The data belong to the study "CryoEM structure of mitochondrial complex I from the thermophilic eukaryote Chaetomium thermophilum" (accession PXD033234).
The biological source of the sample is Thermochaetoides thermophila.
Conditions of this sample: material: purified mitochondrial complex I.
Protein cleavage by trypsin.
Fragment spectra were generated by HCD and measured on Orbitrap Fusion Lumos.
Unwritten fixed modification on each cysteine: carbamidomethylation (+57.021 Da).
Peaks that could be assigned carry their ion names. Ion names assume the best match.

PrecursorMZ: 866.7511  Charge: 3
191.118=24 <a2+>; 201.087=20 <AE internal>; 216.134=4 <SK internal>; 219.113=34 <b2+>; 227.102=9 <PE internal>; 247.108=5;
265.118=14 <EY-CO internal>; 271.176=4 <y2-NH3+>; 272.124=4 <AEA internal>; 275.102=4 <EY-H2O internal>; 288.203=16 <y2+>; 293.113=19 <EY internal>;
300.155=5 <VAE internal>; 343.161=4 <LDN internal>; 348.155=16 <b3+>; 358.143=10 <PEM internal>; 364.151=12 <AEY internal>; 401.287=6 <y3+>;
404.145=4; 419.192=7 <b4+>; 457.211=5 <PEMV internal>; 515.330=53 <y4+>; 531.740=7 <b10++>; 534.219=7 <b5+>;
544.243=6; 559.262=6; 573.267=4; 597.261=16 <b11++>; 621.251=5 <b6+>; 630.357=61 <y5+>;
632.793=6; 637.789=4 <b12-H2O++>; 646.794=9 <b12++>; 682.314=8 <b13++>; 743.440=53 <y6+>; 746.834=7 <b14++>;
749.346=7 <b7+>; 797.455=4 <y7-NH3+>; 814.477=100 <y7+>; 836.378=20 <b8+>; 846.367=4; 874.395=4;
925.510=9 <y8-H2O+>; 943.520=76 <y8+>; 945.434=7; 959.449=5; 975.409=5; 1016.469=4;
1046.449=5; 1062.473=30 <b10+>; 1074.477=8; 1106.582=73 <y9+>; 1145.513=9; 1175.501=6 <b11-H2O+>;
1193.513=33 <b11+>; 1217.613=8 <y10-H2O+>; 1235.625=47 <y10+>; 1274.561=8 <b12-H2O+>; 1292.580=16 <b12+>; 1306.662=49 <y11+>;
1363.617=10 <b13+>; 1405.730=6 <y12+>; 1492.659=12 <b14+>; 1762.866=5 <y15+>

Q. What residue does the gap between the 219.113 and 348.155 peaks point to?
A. The residue mass of glutamate (E) is 129.043, which matches the gap of 129.042.

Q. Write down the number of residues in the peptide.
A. Residues: 23.

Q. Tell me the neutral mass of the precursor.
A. 2597.231 Da, where the mass equals 3 times (m/z − 1.00728).

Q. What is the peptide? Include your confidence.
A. FAEADSKSPEMVAEYEALDNIIR
ID confidence: 0.99

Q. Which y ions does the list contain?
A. y2, y3, y4, y5, y6, y7, y8, y9, y10, y11, y12 and y15.

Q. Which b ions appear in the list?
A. b2, b3, b4, b5, b6, b7, b8, b10, b11, b12, b13 and b14.

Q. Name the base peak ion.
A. The annotation at m/z 814.477 is y7+, which stands for the last 7 residues (ALDNIIR), charge 1+.